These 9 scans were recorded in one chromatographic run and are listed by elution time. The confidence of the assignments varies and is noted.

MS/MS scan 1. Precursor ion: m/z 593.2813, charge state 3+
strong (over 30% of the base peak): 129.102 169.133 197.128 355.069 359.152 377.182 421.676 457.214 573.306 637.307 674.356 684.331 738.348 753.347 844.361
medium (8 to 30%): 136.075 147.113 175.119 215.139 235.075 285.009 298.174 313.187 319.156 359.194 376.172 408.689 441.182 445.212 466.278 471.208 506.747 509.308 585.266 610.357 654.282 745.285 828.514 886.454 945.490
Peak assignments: no ion series assigned
Shortlist: no confident match

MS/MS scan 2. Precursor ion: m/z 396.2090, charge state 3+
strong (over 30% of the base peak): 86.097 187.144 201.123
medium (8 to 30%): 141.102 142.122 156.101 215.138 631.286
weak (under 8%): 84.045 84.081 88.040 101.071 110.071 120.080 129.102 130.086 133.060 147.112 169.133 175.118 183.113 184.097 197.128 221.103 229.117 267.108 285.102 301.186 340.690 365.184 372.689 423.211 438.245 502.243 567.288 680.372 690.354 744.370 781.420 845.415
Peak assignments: no ion series assigned
Shortlist: no reliable match

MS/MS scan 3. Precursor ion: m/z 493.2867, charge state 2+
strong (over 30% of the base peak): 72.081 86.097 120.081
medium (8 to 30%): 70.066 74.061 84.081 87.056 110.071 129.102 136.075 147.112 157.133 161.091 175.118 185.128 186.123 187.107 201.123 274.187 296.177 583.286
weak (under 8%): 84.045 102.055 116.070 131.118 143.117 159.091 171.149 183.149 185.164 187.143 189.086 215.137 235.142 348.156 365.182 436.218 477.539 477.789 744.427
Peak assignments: no ion series assigned
Shortlist: unassigned

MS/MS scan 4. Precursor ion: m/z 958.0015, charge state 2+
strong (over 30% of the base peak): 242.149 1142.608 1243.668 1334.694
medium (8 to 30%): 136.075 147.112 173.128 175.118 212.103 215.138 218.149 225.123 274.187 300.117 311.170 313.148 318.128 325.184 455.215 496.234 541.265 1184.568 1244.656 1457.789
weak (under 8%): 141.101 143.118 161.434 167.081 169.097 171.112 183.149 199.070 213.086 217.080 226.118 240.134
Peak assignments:
147.112: y1
218.149: y2
1142.608: y10
1243.668: y11
1457.789: y13
242.149: b2
225.123: b2-NH3
311.170: b3-H2O
541.265: b5-H2O
199.070: internal-SE-H2O
213.086: internal-PD
215.138: internal-TL
217.080: internal-SE
300.117: internal-SET-H2O
318.128: internal-SET
455.215: internal-PDEL
Shortlist:
1. IQSETLTPDELQQTIAK - 90%

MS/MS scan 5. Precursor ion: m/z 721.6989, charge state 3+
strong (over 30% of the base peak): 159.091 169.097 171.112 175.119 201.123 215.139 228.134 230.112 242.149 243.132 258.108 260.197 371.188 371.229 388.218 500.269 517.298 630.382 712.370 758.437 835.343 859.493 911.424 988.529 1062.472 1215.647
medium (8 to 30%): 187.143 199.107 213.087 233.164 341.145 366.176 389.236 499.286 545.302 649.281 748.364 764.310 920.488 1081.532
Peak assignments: no ion series assigned
Shortlist: unassigned

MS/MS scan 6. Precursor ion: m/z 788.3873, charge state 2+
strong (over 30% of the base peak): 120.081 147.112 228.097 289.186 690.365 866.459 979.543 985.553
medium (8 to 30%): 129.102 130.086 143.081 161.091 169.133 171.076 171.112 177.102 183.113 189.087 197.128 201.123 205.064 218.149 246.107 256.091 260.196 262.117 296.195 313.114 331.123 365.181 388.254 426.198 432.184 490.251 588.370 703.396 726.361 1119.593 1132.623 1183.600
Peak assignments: no ion series assigned
Shortlist: unassigned

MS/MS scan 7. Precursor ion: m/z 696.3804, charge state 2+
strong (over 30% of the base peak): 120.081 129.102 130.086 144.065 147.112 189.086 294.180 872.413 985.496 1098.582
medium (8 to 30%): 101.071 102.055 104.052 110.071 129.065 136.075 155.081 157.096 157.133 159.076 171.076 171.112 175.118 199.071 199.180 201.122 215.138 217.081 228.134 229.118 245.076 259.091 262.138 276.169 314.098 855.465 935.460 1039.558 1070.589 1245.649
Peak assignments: no ion series assigned
Shortlist: none found

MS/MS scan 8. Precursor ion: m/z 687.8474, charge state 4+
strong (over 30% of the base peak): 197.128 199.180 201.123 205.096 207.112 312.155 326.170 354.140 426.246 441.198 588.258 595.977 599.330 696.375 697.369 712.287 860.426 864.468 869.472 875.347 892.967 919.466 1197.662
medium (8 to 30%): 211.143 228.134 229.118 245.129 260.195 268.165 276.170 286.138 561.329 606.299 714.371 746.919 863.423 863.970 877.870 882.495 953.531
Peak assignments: no ion series assigned
Shortlist: unassigned

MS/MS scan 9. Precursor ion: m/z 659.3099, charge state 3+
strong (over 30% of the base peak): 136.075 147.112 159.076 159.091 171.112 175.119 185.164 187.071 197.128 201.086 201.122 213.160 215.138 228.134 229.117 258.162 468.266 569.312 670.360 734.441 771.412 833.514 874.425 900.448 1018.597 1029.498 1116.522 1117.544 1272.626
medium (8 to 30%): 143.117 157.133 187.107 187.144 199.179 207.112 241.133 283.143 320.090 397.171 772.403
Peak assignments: no ion series assigned
Shortlist: none found

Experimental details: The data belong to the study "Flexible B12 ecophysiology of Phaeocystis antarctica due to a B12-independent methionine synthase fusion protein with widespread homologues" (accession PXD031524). The material is from Phaeocystis antarctica. Digestion protease: trypsin. Data acquired on Q Exactive.